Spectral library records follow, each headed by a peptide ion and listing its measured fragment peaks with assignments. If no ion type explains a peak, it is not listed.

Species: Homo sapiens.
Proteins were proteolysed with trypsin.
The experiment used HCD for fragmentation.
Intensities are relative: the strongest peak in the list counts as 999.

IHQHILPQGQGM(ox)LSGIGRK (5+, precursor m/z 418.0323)
101.07	234	imm Q
110.07	316	imm H
129.10	243	y1-H2O
130.09	182	y1-NH3
147.11	270	y1
205.06	239	internal GM(ox)
226.12	337	internal PQ
251.15	219	b2
283.14	335	internal PQG
309.19	297	y6 2+
315.18	373	b5 2+
360.23	447	y3
365.73	306	y7 2+
371.72	890	b6 2+
379.21	245	b3
420.25	180	b7 2+
435.76	275	y9-CH4SO 2+
467.76	339	y9 2+
516.27	636	b4
530.34	681	y5
617.37	963	y6
629.35	604	b5
730.45	445	y7
742.43	999	b6
Est. probability: 0.99

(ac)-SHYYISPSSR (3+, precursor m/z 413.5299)
110.07	46	imm H
136.08	142	imm Y
157.10	57	internal SP-CO
158.09	65	y1-NH3
175.12	201	y1
185.09	66	internal SP
201.12	82	internal IS
223.62	318	y4 2+
249.10	151	b2-H2O
262.15	90	y2
267.11	251	b2
331.17	50	y3-H2O
349.18	419	y3
428.22	150	y4-H2O
429.21	81	y4-NH3
430.17	463	b3
446.23	999	y4
533.27	245	y5
565.24	72	a4
575.22	146	b4-H2O
593.23	176	b4
706.32	52	b5
Est. probability: 0.99

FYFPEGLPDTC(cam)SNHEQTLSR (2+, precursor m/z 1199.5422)
120.08	114	imm F
136.08	70	imm Y
175.12	72	y1
227.10	82	internal PE
262.15	67	y2
283.14	288	a2
284.12	240	internal PEG
311.14	328	b2
374.17	50	internal FPE
397.21	183	internal PEGL
458.21	57	b3
476.28	59	y4
604.34	103	y5
666.80	54	y11 2+
733.39	78	y6
741.33	50	b6
772.84	433	y13 2+
826.42	109	a7
854.41	101	b7
857.90	116	y15 2+
870.45	71	y7
962.43	121	y17-NH3 2+
970.94	651	y17 2+
1044.48	261	y18 2+
1071.52	64	y9
1231.55	85	y10
1332.60	178	y11
1527.66	87	y13-NH3
1544.68	999	y13
1657.76	48	y14
1714.78	81	y15
1940.88	123	y17
Est. probability: 0.99

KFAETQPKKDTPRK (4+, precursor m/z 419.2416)
101.07	194	imm Q
120.08	748	imm F
129.10	999	y1-H2O
191.12	175	internal FA-CO
219.11	185	internal FA
226.16	175	internal PK
230.12	78	b4-NH3 2+
251.16	168	y4 2+
323.87	152	y8 3+
400.27	222	y3
414.74	81	precursor-H2O 4+
414.99	321	precursor-NH3 4+
415.24	292	precursor-NH3 4+ iso1
436.77	146	y7 2+
485.30	725	y8 2+
501.32	151	y4
515.95	96	y13 3+
516.29	174	y13 3+ iso1
540.82	91	y9-NH3 2+
559.29	81	b5-H2O
599.85	181	y10 2+
616.35	76	y5
655.37	75	y11-H2O 2+
664.37	198	y11 2+
664.87	280	y11 2+ iso1
699.89	269	y12 2+
744.44	242	y6
969.58	70	y8
Est. probability: 0.99

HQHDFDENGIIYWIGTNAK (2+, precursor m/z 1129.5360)
110.07	477	imm H
129.10	138	y1-H2O
136.08	182	imm Y
147.11	118	y1
159.09	171	imm W
249.10	405	b2-NH3
266.13	744	b2
315.17	142	y3-NH3
332.19	231	y3
385.17	300	b3-H2O
433.24	195	y4
490.26	999	y5
518.21	232	b4
540.71	166	b9 2+
597.25	252	b10 2+
603.35	479	y6
653.79	232	b11 2+
735.33	161	b12 2+
780.31	202	b6
789.43	433	y7
952.49	470	y8
996.98	264	y17 2+
1023.39	129	b8
1052.50	158	y18-NH3 2+
1065.58	225	y9
1120.53	208	precursor-H2O 2+
1193.50	378	b10
1306.58	323	b11
1469.65	249	b12
1655.74	125	b13
Est. probability: 0.99